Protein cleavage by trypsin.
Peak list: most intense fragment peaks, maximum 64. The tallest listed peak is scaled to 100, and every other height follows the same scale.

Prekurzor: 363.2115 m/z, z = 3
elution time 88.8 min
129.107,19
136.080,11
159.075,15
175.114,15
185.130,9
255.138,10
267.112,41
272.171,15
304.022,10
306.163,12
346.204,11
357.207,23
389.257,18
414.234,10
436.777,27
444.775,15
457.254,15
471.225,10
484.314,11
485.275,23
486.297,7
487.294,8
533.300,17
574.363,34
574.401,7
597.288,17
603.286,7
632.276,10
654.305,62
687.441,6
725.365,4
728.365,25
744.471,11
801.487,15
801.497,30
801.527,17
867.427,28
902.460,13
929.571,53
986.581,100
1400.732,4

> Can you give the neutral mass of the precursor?
1086.613 Da [(m/z − 1.00728) × 3].

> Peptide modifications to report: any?
Yes; carbamidomethylation on K8.

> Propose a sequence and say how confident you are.
TGGAGGIK[Carbamidomethyl]TIR (probable, 90%)

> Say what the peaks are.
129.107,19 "?"
136.080,11 "?"
159.075,15 "b(2)"
175.114,15 "?"
185.130,9 "?"
255.138,10 "?"
267.112,41 "?"
272.171,15 "?"
304.022,10 "?"
306.163,12 "?"
346.204,11 "?"
357.207,23 "prec-H2O^3"
389.257,18 "y(3)"
414.234,10 "?"
436.777,27 "y(8)^2"
444.775,15 "?"
457.254,15 "b(10)^2"
471.225,10 "?"
484.314,11 "?"
485.275,23 "y(10)-NH3^2"
486.297,7 "?"
487.294,8 "?"
533.300,17 "?"
574.363,34 "y(4)"
574.401,7 "?"
597.288,17 "?"
603.286,7 "?"
632.276,10 "?"
654.305,62 "?"
687.441,6 "y(5)"
725.365,4 "?"
728.365,25 "?"
744.471,11 "y(6)"
801.487,15 "?"
801.497,30 "y(7)"
801.527,17 "?"
867.427,28 "?"
902.460,13 "?"
929.571,53 "y(9)"
986.581,100 "y(10)"
1400.732,4 "?"

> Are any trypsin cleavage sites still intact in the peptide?
Zero missed sites.

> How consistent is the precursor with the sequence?
The theoretical m/z is 363.2121, which gives an error of -1.7 ppm.